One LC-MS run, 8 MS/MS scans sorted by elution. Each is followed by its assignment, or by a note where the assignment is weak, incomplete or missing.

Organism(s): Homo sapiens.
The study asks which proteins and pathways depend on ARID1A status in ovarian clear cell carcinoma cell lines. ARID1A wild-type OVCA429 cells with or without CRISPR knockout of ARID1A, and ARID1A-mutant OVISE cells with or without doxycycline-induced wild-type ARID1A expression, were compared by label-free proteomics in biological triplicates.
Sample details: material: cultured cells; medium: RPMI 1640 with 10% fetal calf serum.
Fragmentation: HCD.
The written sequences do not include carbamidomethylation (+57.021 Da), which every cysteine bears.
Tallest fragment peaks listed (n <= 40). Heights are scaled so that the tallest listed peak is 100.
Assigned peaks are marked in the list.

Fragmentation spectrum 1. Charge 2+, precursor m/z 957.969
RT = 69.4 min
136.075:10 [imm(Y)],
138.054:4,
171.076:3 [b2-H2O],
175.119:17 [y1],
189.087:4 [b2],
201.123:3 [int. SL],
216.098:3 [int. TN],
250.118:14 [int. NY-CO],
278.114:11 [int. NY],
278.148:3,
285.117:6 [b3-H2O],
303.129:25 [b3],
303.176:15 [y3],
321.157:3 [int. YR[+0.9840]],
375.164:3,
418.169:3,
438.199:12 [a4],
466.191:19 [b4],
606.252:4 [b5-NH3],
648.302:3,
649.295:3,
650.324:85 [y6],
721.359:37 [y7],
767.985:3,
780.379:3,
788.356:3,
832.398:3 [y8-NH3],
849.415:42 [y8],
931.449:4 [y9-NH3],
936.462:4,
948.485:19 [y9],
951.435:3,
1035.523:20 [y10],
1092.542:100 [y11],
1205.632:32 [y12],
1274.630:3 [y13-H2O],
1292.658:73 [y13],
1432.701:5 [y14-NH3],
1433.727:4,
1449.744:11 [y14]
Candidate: STNYR[+0.9840]SLGSVQAPSYGAR
How sure: confident
Elemental formula: C81H127N25O29 | Intensity explained: 94% | Protein's organism: Homo sapiens

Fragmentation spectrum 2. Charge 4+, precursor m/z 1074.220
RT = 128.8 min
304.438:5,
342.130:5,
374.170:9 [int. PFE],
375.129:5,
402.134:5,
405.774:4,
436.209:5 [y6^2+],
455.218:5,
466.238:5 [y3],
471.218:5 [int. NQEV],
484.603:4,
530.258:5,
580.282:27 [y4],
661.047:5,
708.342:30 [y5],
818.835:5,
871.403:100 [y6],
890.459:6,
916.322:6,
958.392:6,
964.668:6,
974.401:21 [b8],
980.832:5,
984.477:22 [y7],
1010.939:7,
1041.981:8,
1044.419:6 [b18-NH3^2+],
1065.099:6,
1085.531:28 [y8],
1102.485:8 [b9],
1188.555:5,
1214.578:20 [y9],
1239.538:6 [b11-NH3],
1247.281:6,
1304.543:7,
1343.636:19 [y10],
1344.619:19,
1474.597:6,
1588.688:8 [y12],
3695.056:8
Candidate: CQSQNQEVKPGSCPECQSAGPFEVNMEETIYQNYQR isolated at M+1
How sure: fairly confident
Elemental formula: C177H270N52O65S4 | Intensity explained: 68% | Protein's organism: Homo sapiens

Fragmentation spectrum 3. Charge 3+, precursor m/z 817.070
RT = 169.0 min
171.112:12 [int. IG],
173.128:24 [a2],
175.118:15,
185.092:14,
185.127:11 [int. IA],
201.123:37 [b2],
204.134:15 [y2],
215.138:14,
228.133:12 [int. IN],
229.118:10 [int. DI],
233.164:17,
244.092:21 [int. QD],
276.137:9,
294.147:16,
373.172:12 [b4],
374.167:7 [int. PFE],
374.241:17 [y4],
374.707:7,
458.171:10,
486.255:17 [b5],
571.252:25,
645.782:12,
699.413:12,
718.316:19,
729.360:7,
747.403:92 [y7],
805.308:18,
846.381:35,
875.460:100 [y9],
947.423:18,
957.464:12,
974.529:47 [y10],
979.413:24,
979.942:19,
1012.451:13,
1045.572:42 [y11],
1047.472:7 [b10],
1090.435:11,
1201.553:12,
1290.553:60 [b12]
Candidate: SIGDINQDGFQDIAVGAPFEGLGK isolated at M+1
How sure: fairly confident
Elemental formula: C108H166N28O37 | Intensity explained: 62% | Protein's organism: Homo sapiens

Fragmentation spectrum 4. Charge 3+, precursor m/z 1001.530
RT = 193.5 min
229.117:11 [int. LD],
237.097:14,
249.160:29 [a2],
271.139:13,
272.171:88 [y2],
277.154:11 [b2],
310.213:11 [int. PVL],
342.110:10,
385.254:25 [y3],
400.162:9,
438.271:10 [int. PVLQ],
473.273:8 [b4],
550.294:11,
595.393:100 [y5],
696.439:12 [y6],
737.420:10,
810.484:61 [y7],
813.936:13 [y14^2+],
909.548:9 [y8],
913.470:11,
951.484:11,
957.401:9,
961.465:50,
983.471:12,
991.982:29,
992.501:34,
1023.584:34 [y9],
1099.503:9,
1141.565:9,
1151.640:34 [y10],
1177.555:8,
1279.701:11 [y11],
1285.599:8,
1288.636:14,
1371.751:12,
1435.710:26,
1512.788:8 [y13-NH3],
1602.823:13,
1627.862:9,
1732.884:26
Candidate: IYPVLQALDFNTPSYQQNVNTPILPR isolated at M+1
How sure: leaning
Runners-up: IYPVLQALDFN[+0.9840]TPSYQQNVNTPILPR - doubtful; IYPVLQ[+0.9840]ALDFNTPSYQQNVNTPILPR - doubtful
Protein's organism: Homo sapiens

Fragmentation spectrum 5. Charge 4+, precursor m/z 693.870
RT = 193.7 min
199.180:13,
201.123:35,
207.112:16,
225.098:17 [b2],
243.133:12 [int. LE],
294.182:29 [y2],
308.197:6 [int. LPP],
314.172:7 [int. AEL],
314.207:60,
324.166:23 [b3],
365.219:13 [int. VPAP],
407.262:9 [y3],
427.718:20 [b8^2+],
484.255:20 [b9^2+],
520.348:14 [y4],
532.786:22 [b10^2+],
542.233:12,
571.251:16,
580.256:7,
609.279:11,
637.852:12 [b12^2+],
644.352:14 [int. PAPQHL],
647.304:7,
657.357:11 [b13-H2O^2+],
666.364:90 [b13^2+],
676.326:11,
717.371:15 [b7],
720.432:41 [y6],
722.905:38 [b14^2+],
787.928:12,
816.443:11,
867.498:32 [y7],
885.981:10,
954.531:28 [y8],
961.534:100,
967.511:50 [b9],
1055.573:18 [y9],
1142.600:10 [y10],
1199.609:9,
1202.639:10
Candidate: HSVPAPQHLPPIGLEGSTSFAELLFK
How sure: confident
Elemental formula: C129H198N32O36 | Intensity explained: 62% | Protein's organism: Homo sapiens

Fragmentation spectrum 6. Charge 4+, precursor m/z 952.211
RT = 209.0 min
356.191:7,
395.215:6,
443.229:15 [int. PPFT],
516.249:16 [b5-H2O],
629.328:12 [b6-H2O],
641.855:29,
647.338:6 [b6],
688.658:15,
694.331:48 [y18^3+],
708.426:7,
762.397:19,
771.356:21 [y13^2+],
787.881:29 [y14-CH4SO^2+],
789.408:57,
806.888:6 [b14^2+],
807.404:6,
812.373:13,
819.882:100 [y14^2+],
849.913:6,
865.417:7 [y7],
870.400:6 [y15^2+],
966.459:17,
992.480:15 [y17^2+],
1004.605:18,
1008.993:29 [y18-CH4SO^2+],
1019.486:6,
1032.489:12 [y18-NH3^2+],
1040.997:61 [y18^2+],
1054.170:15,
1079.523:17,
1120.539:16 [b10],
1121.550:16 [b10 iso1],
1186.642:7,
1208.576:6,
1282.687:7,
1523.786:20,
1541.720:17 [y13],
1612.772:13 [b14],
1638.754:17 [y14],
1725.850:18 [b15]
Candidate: LAFDSILCEALQHNLPPFTPPPHTEDSVYPM[+15.9949]PR
How sure: fairly confident
Elemental formula: C172H257N43O51S2 | Intensity explained: 64% | Protein's organism: Homo sapiens

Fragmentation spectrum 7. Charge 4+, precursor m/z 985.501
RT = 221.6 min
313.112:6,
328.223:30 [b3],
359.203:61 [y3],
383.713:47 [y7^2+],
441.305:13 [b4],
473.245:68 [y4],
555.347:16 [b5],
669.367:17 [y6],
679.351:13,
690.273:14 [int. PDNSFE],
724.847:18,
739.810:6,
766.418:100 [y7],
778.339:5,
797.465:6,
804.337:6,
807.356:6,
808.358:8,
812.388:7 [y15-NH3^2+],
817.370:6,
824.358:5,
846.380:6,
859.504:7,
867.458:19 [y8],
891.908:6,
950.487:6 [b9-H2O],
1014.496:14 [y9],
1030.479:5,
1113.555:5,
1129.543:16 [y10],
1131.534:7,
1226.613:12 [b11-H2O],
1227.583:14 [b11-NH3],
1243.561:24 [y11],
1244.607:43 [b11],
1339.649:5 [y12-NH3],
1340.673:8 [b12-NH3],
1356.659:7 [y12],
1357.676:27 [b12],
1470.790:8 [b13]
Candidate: TLILNPDNSFEILVDQSVVNSGNLLNDM[+15.9949]TPPVNPSR
How sure: fairly confident
Elemental formula: C170H276N46O59S | Intensity explained: 83% | Protein's organism: Homo sapiens

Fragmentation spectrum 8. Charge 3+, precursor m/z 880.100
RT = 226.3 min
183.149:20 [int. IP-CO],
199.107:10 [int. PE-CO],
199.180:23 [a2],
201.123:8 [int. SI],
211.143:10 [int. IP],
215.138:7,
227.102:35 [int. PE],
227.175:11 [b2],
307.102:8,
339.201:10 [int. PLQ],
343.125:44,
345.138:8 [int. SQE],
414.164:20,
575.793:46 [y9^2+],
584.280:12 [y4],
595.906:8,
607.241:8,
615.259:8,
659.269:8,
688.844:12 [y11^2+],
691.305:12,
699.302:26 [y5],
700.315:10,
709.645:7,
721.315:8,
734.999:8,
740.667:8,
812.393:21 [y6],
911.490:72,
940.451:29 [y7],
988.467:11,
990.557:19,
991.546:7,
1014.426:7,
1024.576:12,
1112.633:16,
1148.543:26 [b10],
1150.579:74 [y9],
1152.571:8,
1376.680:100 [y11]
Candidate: ILDSIDFSQEIPEPLQLDFFDR isolated at M+1
How sure: leaning
Runners-up: ILDSIDFSQ[+0.9840]EIPEPLQLDFFDR - doubtful
A deamidated peptide is hard to tell from a heavier isotope of the unmodified one.
Protein's organism: Homo sapiens